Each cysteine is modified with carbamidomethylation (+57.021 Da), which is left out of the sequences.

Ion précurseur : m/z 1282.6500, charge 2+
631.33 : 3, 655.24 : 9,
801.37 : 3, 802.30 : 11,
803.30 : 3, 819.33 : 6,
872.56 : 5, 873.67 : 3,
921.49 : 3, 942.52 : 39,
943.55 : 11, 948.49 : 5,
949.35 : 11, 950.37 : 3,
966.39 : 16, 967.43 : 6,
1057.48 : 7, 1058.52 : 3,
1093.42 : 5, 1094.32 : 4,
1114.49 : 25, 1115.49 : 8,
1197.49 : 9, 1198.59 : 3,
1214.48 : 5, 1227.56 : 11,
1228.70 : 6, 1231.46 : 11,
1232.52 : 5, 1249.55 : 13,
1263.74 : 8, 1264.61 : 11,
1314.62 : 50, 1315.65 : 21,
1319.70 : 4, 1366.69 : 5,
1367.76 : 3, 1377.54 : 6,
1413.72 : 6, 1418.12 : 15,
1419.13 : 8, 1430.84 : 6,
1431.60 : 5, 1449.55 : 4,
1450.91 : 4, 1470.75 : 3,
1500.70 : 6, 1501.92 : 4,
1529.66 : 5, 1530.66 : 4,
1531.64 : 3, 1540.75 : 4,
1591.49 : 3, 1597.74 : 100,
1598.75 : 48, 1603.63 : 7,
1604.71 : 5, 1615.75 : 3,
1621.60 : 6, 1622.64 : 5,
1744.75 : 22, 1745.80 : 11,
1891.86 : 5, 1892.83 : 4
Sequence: QWVEEFFPSVSLGDPTLETLLR picked at isotope +1 (0.85)
Modified residues: none
Calculated monoisotopic mass: 2562.3006 Da
Matched intensity: 76%
Bond coverage: 11 of 21
From protein: Lipase maturation factor 2 (LMF2, Q9BU23)
Protein's organism: Homo sapiens
Neutral mass: 2563.285 Da (M+1 peak)
Order not shown by the fragments: Q1-E5, P15-L17, E18-R22
Labelled peaks: 631.33 = y5, 942.52 = y8, 1057.48 = y9, 1114.49 = y10, 1227.56 = y11, 1314.62 = y12, 1413.72 = y13, 1500.70 = y14, 1597.74 = y15, 1744.75 = y16, 1891.86 = y17, 819.33 = b6, 966.39 = b7, 1249.55 = b10, 1449.55 = b12, 1621.60 = b14, 655.24 = b5-NH3, 801.37 = b6-H2O, 802.30 = b6-NH3, 949.35 = b7-NH3, 1231.46 = b10-H2O, 1603.63 = b14-H2O, 803.30 = b6-NH3 iso1, 943.55 = y8 iso1, 950.37 = b7-NH3 iso1, 967.43 = b7 iso1, 1058.52 = y9 iso1, 1115.49 = y10 iso1, 1228.70 = y11 iso1, 1315.65 = y12 iso1, 1598.75 = y15 iso1, 1622.64 = b14 iso1, 1745.80 = y16 iso1, 1892.83 = y17 iso1

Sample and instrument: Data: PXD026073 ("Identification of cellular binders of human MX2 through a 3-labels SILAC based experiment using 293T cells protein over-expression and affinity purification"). Sample from Homo sapiens. Protein digestion was performed with trypsin. Source instrument: LTQ Orbitrap Velos. Fragment tolerance: 0.5 m/z.